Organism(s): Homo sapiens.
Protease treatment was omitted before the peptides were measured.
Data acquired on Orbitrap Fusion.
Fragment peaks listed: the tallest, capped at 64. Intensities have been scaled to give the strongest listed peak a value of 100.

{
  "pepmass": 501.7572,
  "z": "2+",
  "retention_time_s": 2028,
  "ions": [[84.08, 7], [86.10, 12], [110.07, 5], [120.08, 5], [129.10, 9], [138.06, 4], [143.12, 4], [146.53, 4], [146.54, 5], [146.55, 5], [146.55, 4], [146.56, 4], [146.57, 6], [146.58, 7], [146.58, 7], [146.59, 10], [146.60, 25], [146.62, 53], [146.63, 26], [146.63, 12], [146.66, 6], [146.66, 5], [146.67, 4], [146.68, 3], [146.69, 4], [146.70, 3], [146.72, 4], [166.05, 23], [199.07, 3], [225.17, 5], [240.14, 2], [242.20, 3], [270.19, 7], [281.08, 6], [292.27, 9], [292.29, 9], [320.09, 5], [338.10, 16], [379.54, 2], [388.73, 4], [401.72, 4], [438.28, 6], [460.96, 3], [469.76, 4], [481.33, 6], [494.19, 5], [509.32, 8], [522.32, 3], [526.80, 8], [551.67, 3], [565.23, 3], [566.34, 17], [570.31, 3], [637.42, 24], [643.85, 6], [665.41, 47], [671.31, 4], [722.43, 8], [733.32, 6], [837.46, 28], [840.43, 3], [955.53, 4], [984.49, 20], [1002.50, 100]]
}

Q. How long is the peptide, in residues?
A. Peptide length = 10 residues.

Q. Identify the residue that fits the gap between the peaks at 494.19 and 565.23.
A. The interval measures 71.04 and matches alanine (A), residue mass 71.04.

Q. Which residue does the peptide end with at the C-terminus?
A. Residue: methionine (M).

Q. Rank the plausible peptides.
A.
1) RLPAAGVGDM(ox): 99%

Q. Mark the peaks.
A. 1002.50 (precursor) | 665.41 (b7) | 837.46 (b9) | 637.42 (a7) | 166.05 (y1) | 566.34 (b6) | 338.10 (y3) | 86.10 (immonium L/I) | 509.32 (b5) | 722.43 (b8) | 270.19 (b2) | 438.28 (b4) | 733.32 (y8) | 481.33 (a5) | 281.08 (y2) | 494.19 (y5) | 320.09 (y3-H2O) | 469.76 (precursor-CH4SO++) | 242.20 (a2) | 565.23 (y6) | 240.14 (internal PAA)

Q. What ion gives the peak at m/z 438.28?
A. m/z 438.28 corresponds to b4, i.e. the first 4 residues (RLPA), charge 1+.

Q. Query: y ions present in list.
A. y1, y2, y3, y5, y6 and y8.

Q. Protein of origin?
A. Large ribosomal subunit protein uL14 (RPL23, P62829), residues 51 to 60.